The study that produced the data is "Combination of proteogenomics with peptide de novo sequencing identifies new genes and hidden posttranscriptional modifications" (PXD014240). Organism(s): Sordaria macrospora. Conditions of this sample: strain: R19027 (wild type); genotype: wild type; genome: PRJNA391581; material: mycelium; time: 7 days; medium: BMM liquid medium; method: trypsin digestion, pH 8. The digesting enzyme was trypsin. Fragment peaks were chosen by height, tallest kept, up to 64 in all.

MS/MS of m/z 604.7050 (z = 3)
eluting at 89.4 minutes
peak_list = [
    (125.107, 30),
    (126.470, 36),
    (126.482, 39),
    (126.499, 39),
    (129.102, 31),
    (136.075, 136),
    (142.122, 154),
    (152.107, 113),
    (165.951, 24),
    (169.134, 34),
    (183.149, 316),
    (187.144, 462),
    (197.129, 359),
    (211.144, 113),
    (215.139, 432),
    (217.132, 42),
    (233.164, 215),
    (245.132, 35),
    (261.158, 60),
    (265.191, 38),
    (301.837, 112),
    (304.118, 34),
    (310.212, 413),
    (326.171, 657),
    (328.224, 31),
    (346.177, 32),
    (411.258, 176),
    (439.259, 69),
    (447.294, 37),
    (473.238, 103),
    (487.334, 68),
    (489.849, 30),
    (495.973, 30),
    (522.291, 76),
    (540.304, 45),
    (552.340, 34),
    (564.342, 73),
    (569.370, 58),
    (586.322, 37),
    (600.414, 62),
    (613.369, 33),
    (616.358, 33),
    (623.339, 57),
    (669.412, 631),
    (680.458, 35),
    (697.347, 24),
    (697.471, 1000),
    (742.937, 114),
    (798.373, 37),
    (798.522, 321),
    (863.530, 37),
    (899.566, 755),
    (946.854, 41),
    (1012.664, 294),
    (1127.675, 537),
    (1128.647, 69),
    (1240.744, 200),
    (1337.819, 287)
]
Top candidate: LTLFPLDITTPLALRK
Estimated confidence: confident
Runners-up: none found
Mods: none | Formula: C86H146N20O22 | Monoisotopic mass: 1811.0921 Da | Precursor error: +0.6 ppm | Matched intensity: 81% | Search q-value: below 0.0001 | Species: Sordaria macrospora | Neutral mass: 1811.093 Da | Residues whose order the peaks leave open: L1-T2, A13-K16
Matched peaks:
487.334 → y4
600.414 → y5 +L
697.471 → y6 +P
798.522 → y7 +T
899.566 → y8 +T
1012.664 → y9 +I
1127.675 → y10 +D
564.342 → y10++
1240.744 → y11 +L
1337.819 → y12 +P
669.412 → y12++
742.937 → y13++ +F
215.139 → b2 +LT
328.224 → b3 +L
129.102 → y1-H2O
680.458 → y6-NH3
197.129 → b2-H2O
310.212 → b3-H2O
187.144 → a2
183.149 → int(PL-CO)
211.144 → int(PL)
233.164 → int(LF-CO)
261.158 → int(LF)
326.171 → int(PLD)
473.238 → int(FPLD)
540.304 → int(PLDIT)